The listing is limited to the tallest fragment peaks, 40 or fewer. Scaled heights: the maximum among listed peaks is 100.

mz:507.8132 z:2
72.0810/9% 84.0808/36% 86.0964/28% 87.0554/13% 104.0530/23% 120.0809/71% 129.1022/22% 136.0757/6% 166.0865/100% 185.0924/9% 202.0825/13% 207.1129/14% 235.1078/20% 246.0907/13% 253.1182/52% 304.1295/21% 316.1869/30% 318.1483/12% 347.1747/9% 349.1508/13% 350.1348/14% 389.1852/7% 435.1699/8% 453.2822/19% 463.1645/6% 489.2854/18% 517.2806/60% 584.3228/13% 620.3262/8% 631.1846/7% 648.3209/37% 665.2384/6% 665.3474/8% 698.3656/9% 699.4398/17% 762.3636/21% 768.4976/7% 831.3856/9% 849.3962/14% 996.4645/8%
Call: KTKDLLPSL
Posterior probability: 60%
Fragment matches: imm(K-NH3) 84.0808, y3 316.1869, imm(L/I) 86.0964, b6 699.4398
Likely co-fragmented peptide: KAM[+15.9949]GIMNSF, charge 2, m/z 507.74; its peaks: y1 166.0865, y2 253.1182, b3 347.1747, b5 517.2806, b6 648.3209, b7 762.3636, b8 849.3962

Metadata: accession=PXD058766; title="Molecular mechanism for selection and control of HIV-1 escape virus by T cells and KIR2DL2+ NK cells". The study's record names Homo sapiens and Human immunodeficiency virus 1. The sample: strain: CD4.221-C*12:02; material: B lymphoblastoid cells; treatment: HIV-1 NL4-3 PolV472A infection; genotype: virus Pol V472A mutant; time: 3 days post infection; extract: HLA class I peptides (W6/32 immunoprecipitation); fraction: even fraction pool. Sample preparation did not include digestion with a protease. Measurements were performed with Q Exactive HF as the instrument.